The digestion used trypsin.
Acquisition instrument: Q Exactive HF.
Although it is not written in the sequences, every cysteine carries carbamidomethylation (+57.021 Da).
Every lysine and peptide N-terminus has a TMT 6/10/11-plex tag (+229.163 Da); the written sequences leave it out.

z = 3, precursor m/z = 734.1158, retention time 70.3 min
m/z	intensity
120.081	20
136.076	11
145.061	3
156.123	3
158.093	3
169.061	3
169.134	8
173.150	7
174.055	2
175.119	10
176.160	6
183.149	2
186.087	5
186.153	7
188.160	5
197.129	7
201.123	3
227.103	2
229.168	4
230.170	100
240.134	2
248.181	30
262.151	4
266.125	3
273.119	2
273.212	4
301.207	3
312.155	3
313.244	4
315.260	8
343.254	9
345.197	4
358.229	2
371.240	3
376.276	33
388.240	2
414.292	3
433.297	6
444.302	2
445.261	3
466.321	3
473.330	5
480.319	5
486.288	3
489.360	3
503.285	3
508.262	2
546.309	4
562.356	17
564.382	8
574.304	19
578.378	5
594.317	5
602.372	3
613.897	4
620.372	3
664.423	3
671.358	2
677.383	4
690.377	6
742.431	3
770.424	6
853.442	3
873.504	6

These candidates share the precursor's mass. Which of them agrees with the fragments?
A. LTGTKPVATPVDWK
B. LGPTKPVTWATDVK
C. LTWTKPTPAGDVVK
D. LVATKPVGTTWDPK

A, peptide LTGTKPVATPVDWK.

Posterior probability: 99%
Ions assigned:
230.17 tag ion
312.16 internal-PVD
315.26 a1
343.25 b1
376.28 y1
444.30 b2
473.33 a3
480.32 b5²⁺
562.36 y2
578.38 b7²⁺
602.37 b4
613.90 b8²⁺
664.42 b9²⁺
677.38 y3
873.50 y5